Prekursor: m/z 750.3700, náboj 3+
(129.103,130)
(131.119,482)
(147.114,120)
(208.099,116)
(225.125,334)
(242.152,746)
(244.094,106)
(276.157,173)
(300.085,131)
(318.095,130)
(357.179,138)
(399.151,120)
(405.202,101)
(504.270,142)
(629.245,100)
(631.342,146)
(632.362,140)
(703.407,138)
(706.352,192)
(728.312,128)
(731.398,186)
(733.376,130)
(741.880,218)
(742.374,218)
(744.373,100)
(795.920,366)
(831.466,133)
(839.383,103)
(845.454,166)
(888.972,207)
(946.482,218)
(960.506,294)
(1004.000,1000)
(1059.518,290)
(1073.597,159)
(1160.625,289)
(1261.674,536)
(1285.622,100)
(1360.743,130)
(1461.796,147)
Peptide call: LQDDSVETVTSIEQAKVEEK at M+1
Assignment confidence: probable, 90%
Mods: none
Matched intensity: 78%
Backbone bonds with an ion: 18 of 19
Protein: Protein farnesyltransferase subunit beta (FNTB, P49356)
Protein positions: 35-54
Taxon: Homo sapiens
Neutral mass: 2248.088 Da (M+1 peak)
Fragment annotation: 147.114 = y1+, 276.157 = y2+, 405.202 = y3+, 504.270 = y4+, 632.362 = y5+, 703.407 = y6+, 831.466 = y7+, 960.506 = y8+, 1073.597 = y9+, 1160.625 = y10+, 1261.674 = y11+, 631.342 = y11++, 1360.743 = y12+, 1461.796 = y13+, 731.398 = y13++, 795.920 = y14++, 845.454 = y15++, 888.972 = y16++, 946.482 = y17++, 1004.000 = y18++, 242.152 = b2+, 357.179 = b3+, 129.103 = y1-H2O+, 1059.518 = y19-NH3++, 225.125 = b2-NH3+, 744.373 = prec-NH3+++, 244.094 = QD internal, 300.085 = DDS-H2O internal, 318.095 = DDS internal

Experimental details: The specimen is from Homo sapiens. Proteins were digested with trypsin. The experiment used HCD for fragmentation.